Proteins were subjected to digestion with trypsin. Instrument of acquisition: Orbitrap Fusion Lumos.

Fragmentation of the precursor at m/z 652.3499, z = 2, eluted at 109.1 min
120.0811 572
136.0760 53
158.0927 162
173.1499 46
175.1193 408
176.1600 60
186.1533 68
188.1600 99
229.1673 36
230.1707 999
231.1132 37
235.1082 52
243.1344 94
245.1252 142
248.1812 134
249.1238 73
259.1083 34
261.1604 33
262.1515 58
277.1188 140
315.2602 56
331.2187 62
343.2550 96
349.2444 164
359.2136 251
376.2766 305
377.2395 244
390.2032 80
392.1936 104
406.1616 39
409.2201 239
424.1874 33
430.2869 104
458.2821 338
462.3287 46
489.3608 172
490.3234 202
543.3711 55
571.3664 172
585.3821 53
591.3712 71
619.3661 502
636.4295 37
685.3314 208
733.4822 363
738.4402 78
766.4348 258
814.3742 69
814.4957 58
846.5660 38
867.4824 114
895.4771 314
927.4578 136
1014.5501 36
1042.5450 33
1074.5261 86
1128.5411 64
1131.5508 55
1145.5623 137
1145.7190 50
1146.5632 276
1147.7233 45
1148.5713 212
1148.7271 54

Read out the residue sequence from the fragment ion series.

With a charge of 2+, the precursor at m/z 652.3499 amounts to 1302.685 Da as a neutral molecule.

From the C-terminus, the y series, with water plus one proton (19.018) as its origin:
y1 175.1193: +156.1015 = R
y2 262.1515: +87.0322 = S
y3 409.2201: +147.0686 = F
y5 685.3314: +276.1113 = perhaps E + F (order unknown)
y6 814.3742: +129.0428 = E
y7 927.4578: +113.0836 = L/I
Taking the last y ion from MH+ leaves 376.23 = F with the terminal +229.16

b series (read from the N-terminus; start 1.007, a proton):
b1 377.2395: +376.2322 = F with the terminal +229.16
b2 490.3234: +113.0839 = L/I
b3 619.3661: +129.0427 = E
b4 766.4348: +147.0687 = F
b5 895.4771: +129.0423 = E
b6 1042.5450: +147.0679 = F
What remains between the final b ion and the whole peptide (MH+, less water)? 243.14 = perhaps R + S (order unknown)

Assigned peptide (tmt)-FLEFEFSR, theoretical mass 1302.681 Da. Telling L from I takes more than these masses.

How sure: 99%
Marked peaks:
120.0811: immonium F
158.0927: y(1)-NH3
175.1193: y(1)
230.1707: tag ion
235.1082: int FS
243.1344: int LE
245.1252: y(2)-NH3
249.1238: int EF-CO
259.1083: int EF-H2O
262.1515: y(2)
277.1188: int EF
349.2444: a(1)
377.2395: b(1)
390.2032: int LEF
392.1936: y(3)-NH3
406.1616: int EFE
409.2201: y(3)
424.1874: int FEF
462.3287: a(2)
490.3234: b(2)
591.3712: a(3)
619.3661: b(3)
685.3314: y(5)
738.4402: a(4)
766.4348: b(4)
814.3742: y(6)
867.4824: a(5)
895.4771: b(5)
927.4578: y(7)
1014.5501: a(6)
1042.5450: b(6)